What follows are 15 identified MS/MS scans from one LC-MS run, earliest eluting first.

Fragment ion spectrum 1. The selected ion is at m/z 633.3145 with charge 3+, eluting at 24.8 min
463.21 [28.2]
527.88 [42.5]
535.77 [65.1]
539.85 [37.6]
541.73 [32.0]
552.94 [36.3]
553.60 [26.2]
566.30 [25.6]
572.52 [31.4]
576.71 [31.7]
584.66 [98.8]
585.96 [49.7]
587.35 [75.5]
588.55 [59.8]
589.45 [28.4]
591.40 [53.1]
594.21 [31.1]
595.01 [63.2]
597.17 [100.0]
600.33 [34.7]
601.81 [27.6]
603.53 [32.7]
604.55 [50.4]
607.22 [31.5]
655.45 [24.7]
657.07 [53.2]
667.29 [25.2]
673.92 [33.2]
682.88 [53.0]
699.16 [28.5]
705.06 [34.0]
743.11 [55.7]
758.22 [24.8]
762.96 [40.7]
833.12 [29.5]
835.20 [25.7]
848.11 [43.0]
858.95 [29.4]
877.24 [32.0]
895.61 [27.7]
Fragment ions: y9++ (552.94) | b9++ (539.85) | b10++ (597.17) | b12++ (743.11) | b14++ (848.11)
Call: AGRDKHEFHNYEPLGK
Certainty: 90%
Modifications: none
Elemental formula: C84H124N26O25
Error: -0.7 ppm

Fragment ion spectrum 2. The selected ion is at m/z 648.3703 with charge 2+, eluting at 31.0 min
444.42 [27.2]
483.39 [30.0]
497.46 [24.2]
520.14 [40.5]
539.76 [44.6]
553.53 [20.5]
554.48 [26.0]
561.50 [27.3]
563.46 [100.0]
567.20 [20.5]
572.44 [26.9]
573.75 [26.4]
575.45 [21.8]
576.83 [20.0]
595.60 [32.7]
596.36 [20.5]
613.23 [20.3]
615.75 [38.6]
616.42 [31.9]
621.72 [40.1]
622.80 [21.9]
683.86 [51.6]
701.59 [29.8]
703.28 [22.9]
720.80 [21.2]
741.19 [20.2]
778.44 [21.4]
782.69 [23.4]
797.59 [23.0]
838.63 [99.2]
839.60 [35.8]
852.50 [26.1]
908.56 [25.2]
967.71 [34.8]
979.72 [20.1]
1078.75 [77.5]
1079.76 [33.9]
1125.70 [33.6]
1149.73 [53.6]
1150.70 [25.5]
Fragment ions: y4+ (444.42) | y5+ (572.44) | y6+ (701.59) | y7+ (838.63) | y8+ (967.71) | y9++ (520.14) | y10+ (1125.70) | y10++ (563.46) | b8+ (852.50) | b9++ (483.39) | b10+ (1078.75) | b11+ (1149.73) | b11++ (575.45) | y5-H2O+ (554.48) | y7+ isotope (839.60) | b10+ isotope (1079.76) | b11+ isotope (1150.70)
Call: GLSAEHEKLLAK
Certainty: 99%
Modifications: none
Elemental formula: C57H98N16O18
Error: +1.2 ppm

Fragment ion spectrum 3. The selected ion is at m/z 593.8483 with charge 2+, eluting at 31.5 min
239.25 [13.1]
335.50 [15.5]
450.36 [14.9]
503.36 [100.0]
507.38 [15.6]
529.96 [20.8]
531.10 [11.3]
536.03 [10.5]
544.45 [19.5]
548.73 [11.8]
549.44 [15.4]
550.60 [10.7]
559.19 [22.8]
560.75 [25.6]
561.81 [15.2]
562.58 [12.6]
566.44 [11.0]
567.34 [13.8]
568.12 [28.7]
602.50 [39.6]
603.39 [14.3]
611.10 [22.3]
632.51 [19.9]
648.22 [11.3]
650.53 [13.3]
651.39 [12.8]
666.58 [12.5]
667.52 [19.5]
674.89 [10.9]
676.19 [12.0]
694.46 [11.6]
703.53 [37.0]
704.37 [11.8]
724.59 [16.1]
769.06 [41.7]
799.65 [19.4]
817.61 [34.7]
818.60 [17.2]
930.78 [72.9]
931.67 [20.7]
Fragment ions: y4+ (503.36) | y5+ (602.50) | y6+ (703.53) | y7+ (817.61) | y8+ (930.78) | y9++ (529.96) | b2-H2O+ (239.25) | b5-H2O+ (567.34) | b6-H2O+ (666.58) | b6-NH3+ (667.52) | y5+ isotope (603.39) | y6+ isotope (704.37) | y7+ isotope (818.60) | y8+ isotope (931.67)
Call: QKLNTVTLNR
Certainty: 99%
Modifications: none
Elemental formula: C50H91N17O16
Error: -0.8 ppm

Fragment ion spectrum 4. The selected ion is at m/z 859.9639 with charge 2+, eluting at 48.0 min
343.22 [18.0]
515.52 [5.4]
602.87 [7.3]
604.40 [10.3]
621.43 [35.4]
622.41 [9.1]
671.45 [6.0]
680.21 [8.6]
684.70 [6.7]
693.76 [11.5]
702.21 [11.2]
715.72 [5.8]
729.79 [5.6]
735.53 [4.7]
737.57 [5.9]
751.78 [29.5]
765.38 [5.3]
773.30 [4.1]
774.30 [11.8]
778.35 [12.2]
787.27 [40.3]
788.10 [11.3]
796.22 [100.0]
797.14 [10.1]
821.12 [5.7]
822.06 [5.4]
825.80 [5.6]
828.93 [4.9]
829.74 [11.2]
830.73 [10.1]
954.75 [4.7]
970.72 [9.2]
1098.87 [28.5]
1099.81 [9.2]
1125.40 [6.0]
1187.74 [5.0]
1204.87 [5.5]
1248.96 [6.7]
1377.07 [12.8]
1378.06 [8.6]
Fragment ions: y5+ (515.52) | y8+ (829.74) | y10+ (1098.87) | y12+ (1377.07) | b3+ (343.22) | b5+ (621.43) | b10+ (1204.87) | b12++ (702.21) | b13++ (751.78) | b14++ (787.27) | y12-H2O++ (680.21) | y13-H2O++ (737.57) | y14-H2O++ (773.30) | b5-NH3+ (604.40) | b10-NH3+ (1187.74) | b5+ isotope (622.41) | y10+ isotope (1099.81) | y12+ isotope (1378.06)
Call: RADYDRLVTNPTVAK
Certainty: 99%
Modifications: none
Elemental formula: C74H123N23O24
Error: +1.2 ppm

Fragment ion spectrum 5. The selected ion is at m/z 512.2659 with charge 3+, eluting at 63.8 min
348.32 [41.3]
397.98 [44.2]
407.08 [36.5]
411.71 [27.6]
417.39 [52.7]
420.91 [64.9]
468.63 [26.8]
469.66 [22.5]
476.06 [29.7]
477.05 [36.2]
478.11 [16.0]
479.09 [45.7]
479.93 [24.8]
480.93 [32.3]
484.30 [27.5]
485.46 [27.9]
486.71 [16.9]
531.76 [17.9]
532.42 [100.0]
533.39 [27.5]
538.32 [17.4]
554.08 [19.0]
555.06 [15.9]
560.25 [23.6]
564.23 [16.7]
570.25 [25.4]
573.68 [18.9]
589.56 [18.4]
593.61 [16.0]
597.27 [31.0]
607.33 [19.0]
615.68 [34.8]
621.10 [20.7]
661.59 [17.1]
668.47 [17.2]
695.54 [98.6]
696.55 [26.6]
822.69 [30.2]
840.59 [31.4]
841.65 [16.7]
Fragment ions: y3+ (417.39) | y4+ (532.42) | y5+ (695.54) | b4+ (484.30) | b8+ (840.59) | b8++ (420.91) | b10++ (560.25) | y4+ isotope (533.39) | y5+ isotope (696.55) | b8+ isotope (841.65)
Call: VREVLDGAYDLER
Certainty: 99%
Modifications: none
Elemental formula: C66H107N19O23
Error: -1.9 ppm

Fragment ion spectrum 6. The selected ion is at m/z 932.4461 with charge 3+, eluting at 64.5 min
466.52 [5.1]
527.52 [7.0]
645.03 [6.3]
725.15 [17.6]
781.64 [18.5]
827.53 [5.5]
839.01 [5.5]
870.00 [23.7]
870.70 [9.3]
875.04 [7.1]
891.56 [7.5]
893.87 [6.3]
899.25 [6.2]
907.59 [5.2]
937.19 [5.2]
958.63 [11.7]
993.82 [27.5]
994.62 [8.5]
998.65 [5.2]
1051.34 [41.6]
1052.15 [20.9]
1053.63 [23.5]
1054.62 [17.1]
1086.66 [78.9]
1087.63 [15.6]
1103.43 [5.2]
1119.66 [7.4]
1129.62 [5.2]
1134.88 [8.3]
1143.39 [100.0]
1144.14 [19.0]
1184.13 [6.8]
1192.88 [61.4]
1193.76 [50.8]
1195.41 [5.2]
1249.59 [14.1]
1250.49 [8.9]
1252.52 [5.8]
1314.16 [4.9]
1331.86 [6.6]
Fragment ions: y9+ (1053.63) | y9++ (527.52) | y13++ (781.64) | y14++ (839.01) | y15++ (907.59) | y17++ (993.82) | y18++ (1051.34) | y19++ (1086.66) | y20++ (1143.39) | y21++ (1192.88) | b11+ (1119.66) | y23-H2O+++ (870.00) | y9+ isotope (1054.62)
Call: VAQIVLADATHDETYDGSYQGERTR
Certainty: 90%
Modifications: none
Elemental formula: C118H183N35O44
Error: +0.2 ppm

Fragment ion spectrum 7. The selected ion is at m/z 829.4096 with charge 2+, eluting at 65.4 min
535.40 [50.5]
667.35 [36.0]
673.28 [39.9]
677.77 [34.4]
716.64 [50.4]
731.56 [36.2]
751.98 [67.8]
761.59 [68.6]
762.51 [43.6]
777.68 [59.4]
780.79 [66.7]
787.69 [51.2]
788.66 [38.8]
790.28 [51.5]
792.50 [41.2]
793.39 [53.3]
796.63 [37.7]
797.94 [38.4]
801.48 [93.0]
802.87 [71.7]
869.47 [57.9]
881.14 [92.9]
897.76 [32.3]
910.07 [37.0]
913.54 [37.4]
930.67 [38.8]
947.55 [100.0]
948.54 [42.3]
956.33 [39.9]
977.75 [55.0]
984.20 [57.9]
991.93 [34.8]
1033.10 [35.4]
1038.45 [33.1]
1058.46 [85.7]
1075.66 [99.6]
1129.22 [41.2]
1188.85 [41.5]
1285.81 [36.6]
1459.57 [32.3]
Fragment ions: y4+ (535.40) | y6+ (761.59) | y8+ (947.55) | y9+ (1075.66) | y10+ (1188.85) | y12++ (716.64) | b8+ (897.76) | y6+ isotope (762.51) | y8+ isotope (948.54)
Call: LINELQEGPEEMQK
Certainty: 90%
Modifications: none
Elemental formula: C70H116N18O26S
Error: +1.1 ppm

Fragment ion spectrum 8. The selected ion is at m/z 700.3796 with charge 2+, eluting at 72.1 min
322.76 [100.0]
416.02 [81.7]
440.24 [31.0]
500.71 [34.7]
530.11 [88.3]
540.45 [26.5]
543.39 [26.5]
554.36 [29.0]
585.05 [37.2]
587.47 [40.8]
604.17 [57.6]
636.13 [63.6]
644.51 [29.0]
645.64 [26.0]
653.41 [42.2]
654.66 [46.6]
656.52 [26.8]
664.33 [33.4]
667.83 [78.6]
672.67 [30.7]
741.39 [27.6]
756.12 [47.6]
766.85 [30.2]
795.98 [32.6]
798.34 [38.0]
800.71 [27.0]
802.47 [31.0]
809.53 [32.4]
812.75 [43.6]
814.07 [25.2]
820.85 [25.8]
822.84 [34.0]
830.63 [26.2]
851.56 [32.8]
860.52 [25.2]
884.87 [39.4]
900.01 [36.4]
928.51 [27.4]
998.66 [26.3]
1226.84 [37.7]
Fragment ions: y5+ (644.51) | y7+ (830.63) | y7++ (416.02) | y9++ (530.11) | y10++ (587.47) | y6-H2O+ (741.39) | y8-NH3+ (928.51)
Call: LIDLDADERALR
Certainty: 90%
Modifications: none
Elemental formula: C59H102N18O21
Error: -1.5 ppm

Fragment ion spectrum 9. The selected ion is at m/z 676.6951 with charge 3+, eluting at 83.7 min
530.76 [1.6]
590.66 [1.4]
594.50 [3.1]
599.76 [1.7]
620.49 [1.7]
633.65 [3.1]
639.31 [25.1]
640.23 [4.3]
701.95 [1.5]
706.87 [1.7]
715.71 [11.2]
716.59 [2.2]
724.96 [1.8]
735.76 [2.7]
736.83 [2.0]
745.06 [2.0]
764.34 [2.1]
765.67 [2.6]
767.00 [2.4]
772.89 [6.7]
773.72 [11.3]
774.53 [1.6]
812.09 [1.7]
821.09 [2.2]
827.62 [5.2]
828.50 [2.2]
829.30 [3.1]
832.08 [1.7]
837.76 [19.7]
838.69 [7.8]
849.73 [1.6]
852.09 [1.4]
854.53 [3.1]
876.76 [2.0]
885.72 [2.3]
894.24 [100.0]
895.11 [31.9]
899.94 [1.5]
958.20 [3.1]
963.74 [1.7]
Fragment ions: y10++ (594.50) | y12++ (715.71) | y13++ (772.89) | y14++ (837.76) | y15++ (894.24) | y16++ (958.20) | y16+++ (639.31)
Call: IKLEDEIETAQANLERR
Certainty: 90%
Modifications: none
Elemental formula: C85H146N26O31
Error: -0.6 ppm

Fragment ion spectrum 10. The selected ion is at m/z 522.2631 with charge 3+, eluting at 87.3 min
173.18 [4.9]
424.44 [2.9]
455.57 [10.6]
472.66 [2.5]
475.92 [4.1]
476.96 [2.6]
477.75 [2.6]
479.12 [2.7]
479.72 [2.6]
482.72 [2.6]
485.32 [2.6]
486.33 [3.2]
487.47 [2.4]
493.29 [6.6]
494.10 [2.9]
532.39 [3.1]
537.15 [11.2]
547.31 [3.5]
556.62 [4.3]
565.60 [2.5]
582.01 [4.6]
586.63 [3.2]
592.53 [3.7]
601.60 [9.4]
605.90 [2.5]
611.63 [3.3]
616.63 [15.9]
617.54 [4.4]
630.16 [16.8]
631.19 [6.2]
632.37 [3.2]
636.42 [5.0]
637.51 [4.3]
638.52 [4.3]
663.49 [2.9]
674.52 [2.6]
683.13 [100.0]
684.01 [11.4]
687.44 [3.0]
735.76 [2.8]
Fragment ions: y9++ (537.15) | y10++ (601.60) | y11++ (683.13) | y11+++ (455.57) | b8++ (479.72) | a2+ (173.18)
Call: SLYESIHQFVGER
Certainty: 98%
Modifications: none
Elemental formula: C70H105N19O22
Error: -0.4 ppm

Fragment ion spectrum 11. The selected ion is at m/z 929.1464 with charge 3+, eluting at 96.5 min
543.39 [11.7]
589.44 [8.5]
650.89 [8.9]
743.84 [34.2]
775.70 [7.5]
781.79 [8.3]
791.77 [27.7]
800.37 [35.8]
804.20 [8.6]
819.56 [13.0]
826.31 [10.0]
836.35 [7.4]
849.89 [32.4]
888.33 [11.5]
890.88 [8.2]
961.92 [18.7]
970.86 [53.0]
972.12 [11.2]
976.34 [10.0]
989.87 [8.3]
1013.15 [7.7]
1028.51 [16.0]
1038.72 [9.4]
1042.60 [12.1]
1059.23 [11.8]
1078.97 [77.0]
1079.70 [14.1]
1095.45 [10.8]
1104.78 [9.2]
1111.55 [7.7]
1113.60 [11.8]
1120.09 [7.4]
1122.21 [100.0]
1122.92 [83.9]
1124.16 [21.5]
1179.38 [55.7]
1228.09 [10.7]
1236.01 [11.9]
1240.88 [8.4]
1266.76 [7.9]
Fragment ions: y5+ (589.44) | y13++ (743.84) | y14++ (800.37) | y15++ (849.89) | y17++ (970.86) | y18++ (1028.51) | y19++ (1078.97) | y20++ (1122.21) | y22++ (1236.01) | b5+ (543.39) | b12++ (650.89) | b16++ (890.88)
Call: [Acetyl]-SDANLSTDELVLPVKRTEGETLEAR
Certainty: 90%
Modifications: acetylation on the N-terminus
Elemental formula: C117H197N33O45
Error: +1.2 ppm

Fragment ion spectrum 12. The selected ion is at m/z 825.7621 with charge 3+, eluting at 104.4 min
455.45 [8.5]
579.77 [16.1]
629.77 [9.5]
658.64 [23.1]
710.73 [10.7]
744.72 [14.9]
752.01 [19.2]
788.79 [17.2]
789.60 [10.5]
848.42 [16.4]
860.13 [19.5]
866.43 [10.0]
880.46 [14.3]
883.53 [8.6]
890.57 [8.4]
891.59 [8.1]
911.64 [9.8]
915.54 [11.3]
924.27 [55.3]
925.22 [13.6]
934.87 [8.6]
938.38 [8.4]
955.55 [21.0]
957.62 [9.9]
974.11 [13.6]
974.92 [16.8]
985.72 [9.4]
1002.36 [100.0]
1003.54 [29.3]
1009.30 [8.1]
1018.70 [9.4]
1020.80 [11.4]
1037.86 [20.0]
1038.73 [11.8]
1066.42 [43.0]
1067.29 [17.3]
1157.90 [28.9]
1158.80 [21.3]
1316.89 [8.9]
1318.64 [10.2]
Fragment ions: y8+ (890.57) | y13++ (658.64) | y15++ (788.79) | y18++ (924.27) | y20++ (1002.36) | y21++ (1037.86) | y22++ (1066.42) | b15+ (1318.64)
Call: SGTVGAGVEAAFLGTPAVAVSSYHAR
Certainty: 90%
Modifications: none
Elemental formula: C109H171N31O35
Error: +3.7 ppm

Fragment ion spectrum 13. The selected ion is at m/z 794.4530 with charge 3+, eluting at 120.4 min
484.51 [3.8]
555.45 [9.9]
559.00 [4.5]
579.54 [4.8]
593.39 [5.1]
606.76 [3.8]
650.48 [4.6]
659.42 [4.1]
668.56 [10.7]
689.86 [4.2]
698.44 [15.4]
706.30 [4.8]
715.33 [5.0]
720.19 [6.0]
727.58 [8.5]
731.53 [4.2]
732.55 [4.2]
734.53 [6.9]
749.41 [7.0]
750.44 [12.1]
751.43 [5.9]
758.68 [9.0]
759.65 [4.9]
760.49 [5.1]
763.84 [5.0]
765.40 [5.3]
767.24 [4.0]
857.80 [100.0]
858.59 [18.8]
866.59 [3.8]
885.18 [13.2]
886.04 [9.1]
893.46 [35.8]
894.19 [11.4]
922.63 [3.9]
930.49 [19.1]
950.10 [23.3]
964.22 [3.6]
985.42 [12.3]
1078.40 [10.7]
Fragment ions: y14++ (727.58) | y16++ (857.80) | y17++ (893.46) | y19++ (985.42) | y21++ (1078.40) | b7+ (668.56) | b8+ (765.40) | b14++ (734.53) | b7-H2O+ (650.48)
Call: LIGEALAPYPDDLVVATKGGLLR
Certainty: 90%
Modifications: none
Elemental formula: C109H181N27O32
Error: +0.2 ppm

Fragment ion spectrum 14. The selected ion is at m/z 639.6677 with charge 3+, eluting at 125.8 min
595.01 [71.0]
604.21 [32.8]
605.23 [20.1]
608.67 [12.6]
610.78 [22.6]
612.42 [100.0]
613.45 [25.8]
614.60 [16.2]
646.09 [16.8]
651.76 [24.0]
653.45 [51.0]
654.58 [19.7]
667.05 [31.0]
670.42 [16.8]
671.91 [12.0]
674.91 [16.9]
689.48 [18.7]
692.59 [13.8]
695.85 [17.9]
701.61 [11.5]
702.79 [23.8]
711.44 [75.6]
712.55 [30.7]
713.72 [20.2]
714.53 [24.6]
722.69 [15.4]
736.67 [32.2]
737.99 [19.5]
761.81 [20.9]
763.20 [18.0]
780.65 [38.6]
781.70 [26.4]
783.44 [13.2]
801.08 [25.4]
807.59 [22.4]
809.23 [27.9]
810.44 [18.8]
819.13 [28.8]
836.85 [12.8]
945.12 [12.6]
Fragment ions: y6+ (612.42) | y7+ (711.44) | b10++ (604.21) | b11++ (653.45) | b10-H2O++ (595.01) | y6+ isotope (613.45) | y7+ isotope (712.55)
Call: WLMDYPEATVVPIVGAR
Certainty: 90%
Modifications: none
Elemental formula: C89H137N21O24S
Error: -2.8 ppm

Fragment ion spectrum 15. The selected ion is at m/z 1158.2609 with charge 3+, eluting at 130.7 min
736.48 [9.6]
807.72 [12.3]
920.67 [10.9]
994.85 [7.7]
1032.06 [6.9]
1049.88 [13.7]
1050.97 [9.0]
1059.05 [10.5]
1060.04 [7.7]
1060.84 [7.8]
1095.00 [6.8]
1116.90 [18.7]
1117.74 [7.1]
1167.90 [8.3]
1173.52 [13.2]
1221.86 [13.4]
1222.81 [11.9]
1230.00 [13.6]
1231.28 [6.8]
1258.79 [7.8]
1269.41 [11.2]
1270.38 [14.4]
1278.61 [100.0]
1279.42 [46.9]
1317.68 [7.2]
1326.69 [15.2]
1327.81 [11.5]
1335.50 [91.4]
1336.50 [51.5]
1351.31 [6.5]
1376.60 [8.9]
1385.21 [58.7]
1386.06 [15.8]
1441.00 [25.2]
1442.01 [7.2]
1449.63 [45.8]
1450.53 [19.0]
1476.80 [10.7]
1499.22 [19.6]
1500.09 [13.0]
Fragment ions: y7+ (736.48) | y8+ (807.72) | y9+ (920.67) | y10+ (1049.88) | y12+ (1221.86) | y19++ (994.85) | y20++ (1059.05) | y21++ (1116.90) | y22++ (1173.52) | y23++ (1230.00) | y24++ (1278.61) | y25++ (1335.50) | y26++ (1385.21) | y27++ (1449.63) | y28++ (1499.22) | y10+ isotope (1050.97) | y12+ isotope (1222.81)
Call: SFELVEVNPILDEHNETATLATELAASAFGKR
Certainty: 90%
Modifications: none
Elemental formula: C153H242N40O52
Error: +2.5 ppm

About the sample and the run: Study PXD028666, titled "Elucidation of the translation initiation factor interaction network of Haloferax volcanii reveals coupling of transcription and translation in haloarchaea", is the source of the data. The origin of the sample is Haloferax volcanii. Nickel-chelating Sepharose affinity eluates dialyzed, trypsin digested, C18 desalted; nanoLC on 50 cm C18 column, Orbitrap Velos Pro, data-dependent CID or HCD MS/MS; Proteome Discoverer SEQUEST search. Experimental condition: material: cytoplasmic extract, nickel affinity eluate; extract: His6-tag co-affinity isolation, tryptic digest. Proteins were subjected to digestion with trypsin. Instrument: LTQ Orbitrap Velos (fragmentation by CID). The fragment scans are low resolution (about ±0.5 m/z).